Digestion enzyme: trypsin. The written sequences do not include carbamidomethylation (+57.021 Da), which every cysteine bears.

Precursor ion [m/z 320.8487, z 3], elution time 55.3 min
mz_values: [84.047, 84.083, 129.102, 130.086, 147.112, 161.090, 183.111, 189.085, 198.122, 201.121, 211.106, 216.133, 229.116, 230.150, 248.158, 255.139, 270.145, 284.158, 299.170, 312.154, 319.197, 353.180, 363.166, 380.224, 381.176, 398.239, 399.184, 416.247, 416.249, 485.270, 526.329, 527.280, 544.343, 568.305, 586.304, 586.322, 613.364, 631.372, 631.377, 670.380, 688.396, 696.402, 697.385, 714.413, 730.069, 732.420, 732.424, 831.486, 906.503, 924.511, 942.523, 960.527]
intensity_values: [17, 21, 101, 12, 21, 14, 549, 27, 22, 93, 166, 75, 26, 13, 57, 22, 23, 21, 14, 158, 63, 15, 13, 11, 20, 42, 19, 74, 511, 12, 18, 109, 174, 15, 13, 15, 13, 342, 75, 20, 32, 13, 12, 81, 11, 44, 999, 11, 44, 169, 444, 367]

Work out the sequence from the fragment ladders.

From precursor m/z 320.8487 and charge 3+, the neutral mass comes to 959.524 Da.

y-ion series, C-terminus onward, starting at 19.018 (water plus a proton):
y1 147.112: +128.094 = K
y2 248.158: +101.046 = T
y3 319.197: +71.039 = A
y4 416.249: +97.052 = P
y5 544.343: +128.094 = K
y6 631.377: +87.034 = S
y7 732.424: +101.047 = T
y8 831.486: +99.062 = V
Going from the last y ion to the whole peptide (MH+): 129.05 = E

The peptide EVTSKPATK is the match, with a theoretical mass of 959.529 Da.

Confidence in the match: high
Labelled peaks: 129.102 = y1-H2O; 130.086 = y1-NH3; 147.112 = y1; 161.090 = internal-TS-CO; 189.085 = internal-TS; 198.122 = internal-SK-H2O; 201.121 = a2; 211.106 = b2-H2O; 216.133 = internal-SK; 229.116 = b2; 230.150 = y2-H2O; 248.158 = y2; 270.145 = internal-PAT; 312.154 = b3-H2O; 319.197 = y3; 398.239 = y4-H2O; 399.184 = b4-H2O; 416.249 = y4; 526.329 = y5-H2O; 527.280 = b5-H2O; 544.343 = y5; 613.364 = y6-H2O; 631.377 = y6; 714.413 = y7-H2O; 732.424 = y7; 831.486 = y8; 960.527 = prec